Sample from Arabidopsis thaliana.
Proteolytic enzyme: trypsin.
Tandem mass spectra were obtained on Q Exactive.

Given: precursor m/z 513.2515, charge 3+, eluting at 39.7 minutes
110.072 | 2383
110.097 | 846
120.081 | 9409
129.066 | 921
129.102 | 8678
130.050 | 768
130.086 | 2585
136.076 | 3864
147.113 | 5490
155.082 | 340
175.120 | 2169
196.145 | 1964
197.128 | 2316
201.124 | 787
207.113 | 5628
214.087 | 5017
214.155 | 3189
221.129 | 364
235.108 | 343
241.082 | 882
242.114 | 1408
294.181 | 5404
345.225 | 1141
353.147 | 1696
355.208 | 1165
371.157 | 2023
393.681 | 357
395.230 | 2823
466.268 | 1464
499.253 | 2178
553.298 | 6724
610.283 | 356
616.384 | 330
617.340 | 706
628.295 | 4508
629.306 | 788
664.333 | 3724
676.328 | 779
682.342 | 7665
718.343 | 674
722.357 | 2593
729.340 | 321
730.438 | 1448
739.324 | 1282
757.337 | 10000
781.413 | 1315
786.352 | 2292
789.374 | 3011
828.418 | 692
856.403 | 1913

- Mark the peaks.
  y1: 147.11
y2: 294.18
y3: 395.23
y4: 466.27
y5: 553.30
y6: 682.34
y7: 781.41
b5: 499.25
b6: 628.30
b7: 757.34
b8: 856.40
y1-H2O: 129.10
y1-NH3: 130.09
y6-H2O: 664.33
b6-H2O: 610.28
b7-H2O: 739.32
a7: 729.34
internal GP: 155.08
internal GPS: 242.11
internal GPSE: 371.16
F immonium: 120.08

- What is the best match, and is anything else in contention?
  KGPSEEEVESATFK (confidence 99%)

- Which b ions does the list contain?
  b5, b6, b7 and b8.

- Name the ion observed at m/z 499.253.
  The ion at m/z 499.253 is b5, corresponding to the first 5 residues (KGPSE), charge 1+.

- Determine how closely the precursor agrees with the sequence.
  Computed m/z 513.2509, giving +1.2 ppm error.

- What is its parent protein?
  Probable mitochondrial saccharopine dehydrogenase-like oxidoreductase At5g39410 (At5g39410, Q8LGI2), residues 346 to 359 (shared; other genes: 3).